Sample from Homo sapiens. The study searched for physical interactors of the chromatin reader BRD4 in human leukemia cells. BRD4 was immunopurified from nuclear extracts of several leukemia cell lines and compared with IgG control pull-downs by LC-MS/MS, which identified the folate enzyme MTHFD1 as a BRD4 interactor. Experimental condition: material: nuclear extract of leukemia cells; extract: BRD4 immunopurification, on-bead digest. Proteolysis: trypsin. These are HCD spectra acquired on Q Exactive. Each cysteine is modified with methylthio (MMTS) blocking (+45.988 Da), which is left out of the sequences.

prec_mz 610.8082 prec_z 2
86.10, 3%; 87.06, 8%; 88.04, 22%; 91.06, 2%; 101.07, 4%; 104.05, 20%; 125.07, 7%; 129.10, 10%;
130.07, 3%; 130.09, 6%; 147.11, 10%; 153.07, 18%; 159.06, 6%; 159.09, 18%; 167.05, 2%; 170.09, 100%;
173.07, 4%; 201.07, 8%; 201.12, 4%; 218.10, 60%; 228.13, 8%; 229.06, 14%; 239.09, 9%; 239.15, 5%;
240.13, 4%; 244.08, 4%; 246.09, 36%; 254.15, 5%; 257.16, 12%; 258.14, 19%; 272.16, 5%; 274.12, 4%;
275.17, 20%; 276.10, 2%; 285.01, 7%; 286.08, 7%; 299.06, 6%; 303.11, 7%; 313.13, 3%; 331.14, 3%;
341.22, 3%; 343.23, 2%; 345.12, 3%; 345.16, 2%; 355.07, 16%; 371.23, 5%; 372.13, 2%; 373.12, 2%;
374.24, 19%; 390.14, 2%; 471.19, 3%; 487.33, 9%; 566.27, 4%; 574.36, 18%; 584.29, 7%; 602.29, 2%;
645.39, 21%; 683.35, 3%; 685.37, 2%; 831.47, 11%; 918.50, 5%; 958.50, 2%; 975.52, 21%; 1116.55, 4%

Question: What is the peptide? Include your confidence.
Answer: NMGSWASLVQK [99%]

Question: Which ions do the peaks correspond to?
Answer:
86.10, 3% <L/I immonium>; 87.06, 8% <a_1>; 88.04, 22% <unknown>; 91.06, 2% <unknown>; 101.07, 4% <Q immonium>; 104.05, 20% <M immonium>; 125.07, 7% <unknown>; 129.10, 10% <y_1-H2O>;
130.07, 3% <unknown>; 130.09, 6% <y_1-NH3>; 147.11, 10% <y_1>; 153.07, 18% <unknown>; 159.06, 6% <unknown>; 159.09, 18% <W immonium>; 167.05, 2% <unknown>; 170.09, 100% <unknown>;
173.07, 4% <unknown>; 201.07, 8% <unknown>; 201.12, 4% <int SL>; 218.10, 60% <a_2>; 228.13, 8% <int VQ>; 229.06, 14% <b_2-NH3>; 239.09, 9% <unknown>; 239.15, 5% <unknown>;
240.13, 4% <unknown>; 244.08, 4% <unknown>; 246.09, 36% <b_2>; 254.15, 5% <int ASL-H2O>; 257.16, 12% <y_2-H2O>; 258.14, 19% <y_2-NH3>; 272.16, 5% <int ASL>; 274.12, 4% <int SW>;
275.17, 20% <y_2>; 276.10, 2% <int MGS>; 285.01, 7% <unknown>; 286.08, 7% <b_3-NH3>; 299.06, 6% <unknown>; 303.11, 7% <b_3>; 313.13, 3% <int GSW-H2O>; 331.14, 3% <int GSW>;
341.22, 3% <int LVQ>; 343.23, 2% <unknown>; 345.12, 3% <unknown>; 345.16, 2% <int SWA>; 355.07, 16% <unknown>; 371.23, 5% <int ASLV>; 372.13, 2% <b_4-H2O>; 373.12, 2% <b_4-NH3>;
374.24, 19% <y_3>; 390.14, 2% <b_4>; 471.19, 3% <unknown>; 487.33, 9% <y_4>; 566.27, 4% <unknown>; 574.36, 18% <y_5>; 584.29, 7% <unknown>; 602.29, 2% <precursor-NH3++>;
645.39, 21% <y_6>; 683.35, 3% <unknown>; 685.37, 2% <unknown>; 831.47, 11% <y_7>; 918.50, 5% <y_8>; 958.50, 2% <y_9-NH3>; 975.52, 21% <y_9>; 1116.55, 4% <unknown>

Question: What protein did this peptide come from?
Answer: Bromodomain-containing protein 4 (BRD4, O60885), residues 1198 to 1208.